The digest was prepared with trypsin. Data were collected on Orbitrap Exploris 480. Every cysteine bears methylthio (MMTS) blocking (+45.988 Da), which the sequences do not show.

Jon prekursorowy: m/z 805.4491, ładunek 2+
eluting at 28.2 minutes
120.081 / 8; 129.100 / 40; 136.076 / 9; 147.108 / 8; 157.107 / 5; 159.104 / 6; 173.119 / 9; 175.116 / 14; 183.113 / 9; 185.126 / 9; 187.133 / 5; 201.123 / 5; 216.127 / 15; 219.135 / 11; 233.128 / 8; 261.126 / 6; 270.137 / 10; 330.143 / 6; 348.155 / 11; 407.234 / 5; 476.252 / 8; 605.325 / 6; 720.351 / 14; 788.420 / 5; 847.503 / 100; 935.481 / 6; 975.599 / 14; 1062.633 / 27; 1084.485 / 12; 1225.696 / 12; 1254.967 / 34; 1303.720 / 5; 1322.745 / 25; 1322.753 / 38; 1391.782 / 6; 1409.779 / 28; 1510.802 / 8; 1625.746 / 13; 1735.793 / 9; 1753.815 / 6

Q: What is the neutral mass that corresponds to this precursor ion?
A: It comes to 1608.884 Da, via (m/z − 1.00728) × 2.

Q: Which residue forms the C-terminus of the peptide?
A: R, that is, arginine.

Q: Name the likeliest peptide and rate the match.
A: VTSPYSKPVITYVR (99%)

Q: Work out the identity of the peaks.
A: [(136.076, "imm(Y)"), (157.107, "y1-H2O+"), (175.116, "y1+"), (183.113, "b2-H2O+"), (201.123, "b2+"), (233.128, "internal PY-CO"), (261.126, "internal PY"), (330.143, "internal SPY-H2O"), (348.155, "internal SPY"), (476.252, "internal PYSK"), (847.503, "y7+"), (975.599, "y8+"), (1062.633, "y9+"), (1225.696, "y10+"), (1322.745, "y11+"), (1391.782, "y12-H2O+"), (1409.779, "y12+")]

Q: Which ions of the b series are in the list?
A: b2.

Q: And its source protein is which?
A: CD276 antigen (EOD39_9835, A0A444TZN6, Acipenser ruthenus), residues 360 to 373; the same sequence is also encoded elsewhere (other genes: 1).

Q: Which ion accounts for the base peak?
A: m/z: 847.503 | Ion: y7+ | Description: the last 7 residues (PVITYVR), charge 1+

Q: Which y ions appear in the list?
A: y1, y7, y8, y9, y10, y11 and y12.